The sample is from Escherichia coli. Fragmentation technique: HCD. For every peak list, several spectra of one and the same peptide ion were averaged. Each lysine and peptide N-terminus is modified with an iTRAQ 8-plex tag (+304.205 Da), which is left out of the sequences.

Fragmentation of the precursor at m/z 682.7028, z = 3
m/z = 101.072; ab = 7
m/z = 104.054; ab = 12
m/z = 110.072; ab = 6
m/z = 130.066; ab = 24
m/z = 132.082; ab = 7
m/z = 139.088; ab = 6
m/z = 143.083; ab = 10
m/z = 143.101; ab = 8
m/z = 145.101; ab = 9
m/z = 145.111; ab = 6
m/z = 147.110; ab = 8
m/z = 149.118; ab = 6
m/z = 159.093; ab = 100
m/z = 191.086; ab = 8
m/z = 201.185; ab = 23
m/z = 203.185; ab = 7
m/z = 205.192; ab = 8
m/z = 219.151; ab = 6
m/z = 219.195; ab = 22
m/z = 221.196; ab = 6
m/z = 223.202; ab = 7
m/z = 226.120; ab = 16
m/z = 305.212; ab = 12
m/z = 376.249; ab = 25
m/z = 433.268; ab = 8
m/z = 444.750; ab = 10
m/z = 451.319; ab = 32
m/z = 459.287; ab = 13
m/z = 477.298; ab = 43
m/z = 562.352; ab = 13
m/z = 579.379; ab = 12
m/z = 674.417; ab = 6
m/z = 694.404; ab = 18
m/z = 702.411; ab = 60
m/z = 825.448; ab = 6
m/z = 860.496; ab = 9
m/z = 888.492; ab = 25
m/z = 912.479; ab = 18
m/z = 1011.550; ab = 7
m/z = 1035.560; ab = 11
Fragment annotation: imm Q at 101.072, imm M at 104.054, imm W at 159.093, internal-PQ at 226.120, cleaved tag at 305.212, b1 at 376.249, y1 at 451.319, b2-H2O at 459.287, b2 at 477.298, y2-NH3 at 562.352, y2 at 579.379, a4 at 674.417, y3 at 694.404, b4 at 702.411, y4 at 825.448, a5 at 860.496, b5 at 888.492, y5 at 912.479, y6 at 1011.550, b6 at 1035.560
Peptide call: ATPQWFVSMDQK
Probability: 99%
Next best: n/a
Formula: C79[13C]14H144N22[15N]2O25S
Calculated mass: 2045.0866 Da
Explained intensity: 69%
Backbone bonds with an ion: 10 of 11
Protein match: Isoleucine--tRNA ligase (ileS, P00956)
Order not fixed by the main ion series: P3-Q4